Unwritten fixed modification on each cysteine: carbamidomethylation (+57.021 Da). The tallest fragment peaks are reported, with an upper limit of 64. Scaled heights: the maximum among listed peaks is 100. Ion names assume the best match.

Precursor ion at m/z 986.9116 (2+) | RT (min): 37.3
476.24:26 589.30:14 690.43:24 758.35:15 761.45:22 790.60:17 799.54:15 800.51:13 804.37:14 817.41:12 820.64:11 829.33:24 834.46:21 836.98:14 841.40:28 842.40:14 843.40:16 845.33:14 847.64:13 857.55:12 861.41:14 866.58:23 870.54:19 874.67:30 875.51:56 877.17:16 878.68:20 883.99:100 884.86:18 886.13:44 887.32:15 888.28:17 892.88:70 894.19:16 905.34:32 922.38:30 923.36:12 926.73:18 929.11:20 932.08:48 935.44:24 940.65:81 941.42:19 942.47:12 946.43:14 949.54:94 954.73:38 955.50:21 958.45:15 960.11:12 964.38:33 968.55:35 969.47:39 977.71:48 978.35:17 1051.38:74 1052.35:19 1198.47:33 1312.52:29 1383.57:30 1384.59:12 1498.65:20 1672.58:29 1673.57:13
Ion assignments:
758.35	b7-NH3
804.37	y7
836.98	y15^2+
843.40	b14^2+
892.88	b15^2+
905.34	b8-NH3
922.38	b8
923.36	b8 isotope
949.54	b16^2+
964.38	y8
977.71	precursor-H2O^2+
1051.38	y9
1052.35	y9 isotope
1198.47	y10
1312.52	y11
1383.57	y12
1384.59	y12 isotope
1498.65	y13
1672.58	y15
1673.57	y15 isotope
Leading candidate: WNSSDANFSCYHESVLG
Confidence: secure, 99%
Modified residues: only the fixed ones
Elemental formula: C85H117N23O30S
Calculated monoisotopic mass: 1971.8057 Da
Mass error: +1.5 ppm
Matched intensity: 37%
Backbone bonds with an ion: 11 of 16
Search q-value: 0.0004
Neutral mass: 1971.809 Da
Residues the ladder does not order: W1-N2, Y11-S14

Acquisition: Synthetic tryptic peptide pools, 1 h LC gradient, Orbitrap Fusion Lumos, DDA with HCD, ion trap CID, ETD fragmentation methods. Recorded for this sample: run type: standard; material: synthetic tryptic peptide pool. Fragmentation by CID. Fragments were measured at unit resolution, so match them within 0.5 m/z. These are synthetic peptides, not a digest.